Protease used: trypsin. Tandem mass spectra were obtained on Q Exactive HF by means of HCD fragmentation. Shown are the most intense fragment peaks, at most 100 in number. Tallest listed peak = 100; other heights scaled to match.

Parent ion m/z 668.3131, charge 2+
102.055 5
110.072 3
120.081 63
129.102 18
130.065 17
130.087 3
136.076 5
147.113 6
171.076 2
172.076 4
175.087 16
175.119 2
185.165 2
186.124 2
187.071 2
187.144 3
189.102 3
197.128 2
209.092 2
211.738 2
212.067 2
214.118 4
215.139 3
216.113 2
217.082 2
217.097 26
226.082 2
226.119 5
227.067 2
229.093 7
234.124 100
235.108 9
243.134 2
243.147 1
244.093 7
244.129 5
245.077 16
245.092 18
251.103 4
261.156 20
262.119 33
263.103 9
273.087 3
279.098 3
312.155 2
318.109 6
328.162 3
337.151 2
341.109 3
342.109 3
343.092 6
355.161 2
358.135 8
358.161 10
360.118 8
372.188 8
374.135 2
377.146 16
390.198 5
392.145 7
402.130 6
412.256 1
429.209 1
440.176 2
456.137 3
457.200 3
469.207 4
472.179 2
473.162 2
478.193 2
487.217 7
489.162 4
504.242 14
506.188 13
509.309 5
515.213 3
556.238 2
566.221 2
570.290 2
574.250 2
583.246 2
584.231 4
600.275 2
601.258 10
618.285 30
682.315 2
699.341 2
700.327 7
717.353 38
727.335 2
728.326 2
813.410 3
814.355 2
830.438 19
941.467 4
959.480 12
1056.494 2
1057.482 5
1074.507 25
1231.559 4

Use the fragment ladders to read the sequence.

For the precursor at m/z 668.3131 in charge state 2+, the neutral mass is 1334.612 Da.

Beginning at water plus a proton (19.018), read the y ions from the C-terminus:
y1 147.113: +128.095 = K
y2 261.156: +114.043 = N
y3 390.198: +129.042 = E
y4 504.242: +114.044 = N
y5 618.285: +114.043 = N
y6 717.353: +99.068 = V
y7 830.438: +113.085 = L/I
y8 959.480: +129.042 = E
y9 1074.507: +115.027 = D
Remaining mass between the last y ion and MH+: 261.11 = tentatively F + N, order unknown

Start at 1.007 (a proton) and follow the b series from the N-terminus:
b2 262.119: +261.112 = tentatively F + N, order unknown
b3 377.146: +115.027 = D
b4 506.188: +129.042 = E

Together the steps give (261.112 Da)DELVNNENK, with each open stretch written as its mass. L stands for leucine or isoleucine, which have the same mass.

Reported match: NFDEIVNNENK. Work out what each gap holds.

261.112 Da is NF, whose residues add up to 261.111.
The whole peptide comes to 1334.610 Da, against 1334.612 measured.

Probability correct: 99%
What each peak is: 147.113 -> y1 +K, 261.156 -> y2 +N, 390.198 -> y3 +E, 504.242 -> y4 +N, 618.285 -> y5 +N, 717.353 -> y6 +V, 830.438 -> y7 +I, 959.480 -> y8 +E, 1074.507 -> y9 +D, 262.119 -> b2 +NF, 377.146 -> b3 +D, 506.188 -> b4 +E, 129.102 -> y1-H2O, 130.087 -> y1-NH3, 243.147 -> y2-H2O, 244.129 -> y2-NH3, 372.188 -> y3-H2O, 487.217 -> y4-NH3, 600.275 -> y5-H2O, 699.341 -> y6-H2O, 813.410 -> y7-NH3, 941.467 -> y8-H2O, 1056.494 -> y9-H2O, 1057.482 -> y9-NH3, 245.092 -> b2-NH3, 360.118 -> b3-NH3, 489.162 -> b4-NH3, 601.258 -> b5-H2O, 700.327 -> b6-H2O, 234.124 -> a2, 478.193 -> a4, 186.124 -> internal-VN-CO, 214.118 -> internal-VN, 215.139 -> internal-EI-CO, 217.082 -> internal-DE-CO, 226.082 -> internal-NE-H2O, 227.067 -> internal-DE-H2O, 229.093 -> internal-NN, 235.108 -> internal-FD-CO, 243.134 -> internal-EI, 244.093 -> internal-NE, 245.077 -> internal-DE, 263.103 -> internal-FD, 328.162 -> internal-VNN, 358.135 -> internal-NNE, 358.161 -> internal-DEI, 374.135 -> internal-FDE-H2O, 392.145 -> internal-FDE, 472.179 -> internal-NNEN, 102.055 -> imm(E), 120.081 -> imm(F)